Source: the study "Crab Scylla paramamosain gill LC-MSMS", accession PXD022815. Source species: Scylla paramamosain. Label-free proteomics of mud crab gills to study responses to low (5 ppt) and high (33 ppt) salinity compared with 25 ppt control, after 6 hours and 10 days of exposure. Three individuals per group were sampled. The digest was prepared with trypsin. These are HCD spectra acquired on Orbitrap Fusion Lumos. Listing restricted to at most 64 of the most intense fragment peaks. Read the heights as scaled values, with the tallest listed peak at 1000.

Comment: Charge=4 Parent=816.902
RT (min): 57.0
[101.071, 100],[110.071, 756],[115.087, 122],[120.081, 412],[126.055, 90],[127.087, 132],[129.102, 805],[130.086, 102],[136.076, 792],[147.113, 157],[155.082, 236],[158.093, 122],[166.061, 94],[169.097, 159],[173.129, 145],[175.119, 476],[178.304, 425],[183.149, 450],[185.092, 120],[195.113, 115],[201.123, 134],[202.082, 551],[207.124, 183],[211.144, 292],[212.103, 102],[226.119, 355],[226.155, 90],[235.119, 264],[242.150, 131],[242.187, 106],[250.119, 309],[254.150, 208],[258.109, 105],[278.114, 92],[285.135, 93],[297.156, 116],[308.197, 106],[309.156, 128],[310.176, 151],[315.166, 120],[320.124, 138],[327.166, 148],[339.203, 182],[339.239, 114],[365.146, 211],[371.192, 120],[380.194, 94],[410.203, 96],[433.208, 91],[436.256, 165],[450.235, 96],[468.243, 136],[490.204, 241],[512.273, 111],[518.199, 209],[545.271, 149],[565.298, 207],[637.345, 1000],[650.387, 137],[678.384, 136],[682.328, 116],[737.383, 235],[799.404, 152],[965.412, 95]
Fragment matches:
637.345 y5
110.071 immonium H
175.119 y1
120.081 immonium F
490.204 a5
518.199 b5
254.150 internal PGV
158.093 y1-NH3
682.328 internal PHGKFD
308.197 internal LPP
101.071 immonium Q
965.412 b9
380.194 internal LEH
Best match: (pyro)-QGDPHGKFDLPPGVLEHFETATRDPAFFR
Estimated probability: 60%
Measured neutral mass: 3263.579 Da